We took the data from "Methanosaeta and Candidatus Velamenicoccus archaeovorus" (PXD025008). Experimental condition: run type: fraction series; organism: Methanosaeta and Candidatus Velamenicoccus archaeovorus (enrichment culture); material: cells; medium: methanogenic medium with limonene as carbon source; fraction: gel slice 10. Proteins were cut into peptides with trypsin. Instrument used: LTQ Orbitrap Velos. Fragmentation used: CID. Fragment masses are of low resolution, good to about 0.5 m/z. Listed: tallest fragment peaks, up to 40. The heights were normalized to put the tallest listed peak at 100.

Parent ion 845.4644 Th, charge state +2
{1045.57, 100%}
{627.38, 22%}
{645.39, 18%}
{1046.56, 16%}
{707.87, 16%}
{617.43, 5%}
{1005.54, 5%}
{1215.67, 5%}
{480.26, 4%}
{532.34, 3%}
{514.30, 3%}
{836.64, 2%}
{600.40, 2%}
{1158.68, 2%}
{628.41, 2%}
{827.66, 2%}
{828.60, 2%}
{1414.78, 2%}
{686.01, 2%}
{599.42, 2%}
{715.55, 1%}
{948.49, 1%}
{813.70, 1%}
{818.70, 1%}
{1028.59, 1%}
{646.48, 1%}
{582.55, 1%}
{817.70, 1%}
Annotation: 1045.57 [y9], 1158.68 [y10 +I], 1215.67 [y11 +G], 532.34 [b5], 645.39 [b6 +I], 514.30 [b5-H2O], 627.38 [b6-H2O], 617.43 [a6], 836.64 [parent-H2O++], 646.48 [b6 M+1], 1046.56 [y9 M+1]
Top hit: LFTLGIPPQYLNDAK, 90%
Modifications: none | Molecular formula: C80H124N18O22 | Theoretical neutral mass: 1688.9138 Da | Backbone bonds with an ion: 3 of 14 | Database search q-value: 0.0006